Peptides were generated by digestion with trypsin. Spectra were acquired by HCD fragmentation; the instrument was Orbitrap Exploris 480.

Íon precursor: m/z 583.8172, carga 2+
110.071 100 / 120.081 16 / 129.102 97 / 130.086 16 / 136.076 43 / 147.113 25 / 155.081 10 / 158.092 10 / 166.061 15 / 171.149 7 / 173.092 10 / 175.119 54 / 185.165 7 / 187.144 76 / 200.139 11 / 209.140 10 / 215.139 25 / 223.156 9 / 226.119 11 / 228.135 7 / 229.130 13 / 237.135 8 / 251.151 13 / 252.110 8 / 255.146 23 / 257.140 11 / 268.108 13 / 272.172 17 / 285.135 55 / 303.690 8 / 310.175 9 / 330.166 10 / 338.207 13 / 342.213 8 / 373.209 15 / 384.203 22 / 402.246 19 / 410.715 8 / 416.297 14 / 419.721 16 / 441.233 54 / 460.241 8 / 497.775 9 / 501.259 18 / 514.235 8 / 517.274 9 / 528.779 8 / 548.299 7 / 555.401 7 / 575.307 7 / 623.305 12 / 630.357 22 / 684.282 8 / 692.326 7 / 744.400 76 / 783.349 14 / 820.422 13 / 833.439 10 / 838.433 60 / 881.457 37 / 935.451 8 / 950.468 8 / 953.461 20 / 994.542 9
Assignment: ATLHNLDNIR
Match confidence: 0.99
Formula: C49H83N17O16 | Calculated mass: 1165.6204 Da | Error: -0.4 ppm | Bonds covered: 8 of 9 | Source protein: DNA ligase (ligA, A0A857DJJ1) | Order taken from the database: N8-I9
Assignments: 110.071: H immonium, 155.081: b2-H2O, 158.092: y1-NH3, 173.092: b2, 175.119: y1, 402.246: y3, 441.233: y7++, 497.775: y8++, 517.274: y4, 548.299: y9++, 575.307: precursor-NH3++, 630.357: y5, 744.400: y6, 881.457: y7, 994.542: y8